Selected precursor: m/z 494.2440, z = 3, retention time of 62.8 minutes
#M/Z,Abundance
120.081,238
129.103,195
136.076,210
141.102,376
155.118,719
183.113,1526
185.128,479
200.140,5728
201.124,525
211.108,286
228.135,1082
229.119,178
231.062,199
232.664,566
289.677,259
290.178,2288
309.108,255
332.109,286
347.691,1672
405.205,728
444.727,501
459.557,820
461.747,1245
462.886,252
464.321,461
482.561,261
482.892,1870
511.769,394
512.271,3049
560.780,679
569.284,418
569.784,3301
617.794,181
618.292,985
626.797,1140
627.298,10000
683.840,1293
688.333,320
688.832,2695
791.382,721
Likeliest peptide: NLDDTIDDDR[Label:13C(6)15N(4)]LR[Label:13C(6)15N(4)] [firm, 99%]
Elemental formula: C46[13C]12H97N11[15N]8O25
Mass error: +2.2 ppm
Intensity explained: 72%
Cleavages seen: 10 of 11
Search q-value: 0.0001
From protein: Polyadenylate-binding protein (pAbp, P21187)
Location: 293-304
Species: Drosophila melanogaster
Precursor neutral mass: 1479.710 Da
Marked peaks: y1 = 185.128, a2 = 200.140, int LD-CO = 201.124, b2-NH3 = 211.108, b2 = 228.135, int LD = 229.119, int DD = 231.062, y3^2 = 232.664, y4^2 = 290.178, int DDT = 332.109, y5^2 = 347.691, y6^2 = 405.205, y7^2 = 461.747, y3 = 464.321, y8^2 = 512.271, y9-H2O^2 = 560.780, y9^2 = 569.784, y10-H2O^2 = 618.292, y10^2 = 627.298, y11^2 = 683.840

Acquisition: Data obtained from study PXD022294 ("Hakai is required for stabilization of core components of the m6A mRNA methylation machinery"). Taxonomy: Drosophila melanogaster. The sample: strain: S2R+; material: cells; silac mix: Hakai knockdown (heavy) vs lacZ control knockdown (light), forward. Enzyme: trypsin. The mass spectrometer used was Q Exactive Plus, with HCD as the fragmentation method.